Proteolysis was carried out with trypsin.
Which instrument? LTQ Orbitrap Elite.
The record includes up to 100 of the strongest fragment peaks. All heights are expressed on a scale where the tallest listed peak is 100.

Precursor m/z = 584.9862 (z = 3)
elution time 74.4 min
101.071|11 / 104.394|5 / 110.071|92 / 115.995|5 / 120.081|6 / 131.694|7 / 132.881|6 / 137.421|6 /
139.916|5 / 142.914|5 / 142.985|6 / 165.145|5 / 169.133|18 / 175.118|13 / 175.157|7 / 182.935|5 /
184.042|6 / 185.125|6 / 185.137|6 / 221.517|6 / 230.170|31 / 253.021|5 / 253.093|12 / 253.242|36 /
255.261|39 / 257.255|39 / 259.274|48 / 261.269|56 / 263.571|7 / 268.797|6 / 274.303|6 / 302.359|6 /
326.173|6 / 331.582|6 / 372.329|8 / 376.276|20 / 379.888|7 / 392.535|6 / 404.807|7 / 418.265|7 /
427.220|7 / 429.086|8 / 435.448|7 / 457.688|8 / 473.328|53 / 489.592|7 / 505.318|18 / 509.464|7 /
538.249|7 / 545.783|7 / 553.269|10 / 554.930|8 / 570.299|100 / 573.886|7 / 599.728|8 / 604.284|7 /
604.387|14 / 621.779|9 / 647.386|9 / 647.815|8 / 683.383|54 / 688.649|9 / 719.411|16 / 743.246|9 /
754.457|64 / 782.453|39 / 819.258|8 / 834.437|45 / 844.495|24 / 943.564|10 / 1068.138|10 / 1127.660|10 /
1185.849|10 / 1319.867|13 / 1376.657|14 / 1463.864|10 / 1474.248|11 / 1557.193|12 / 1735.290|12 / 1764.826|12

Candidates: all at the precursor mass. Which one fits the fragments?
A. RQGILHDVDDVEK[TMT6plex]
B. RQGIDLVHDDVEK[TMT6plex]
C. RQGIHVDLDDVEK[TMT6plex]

Answer: B

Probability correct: 99%
Annotated peaks: 570.299 is b5 | 110.071 is Imm-H | 754.457 is a7 | 683.383 is b6 | 834.437 is y5 | 782.453 is b7 | 230.170 is intact tag | 376.276 is y1 | 505.318 is y2 | 719.411 is y4 | 604.387 is y3 | 101.071 is Imm-Q | 553.269 is b5-NH3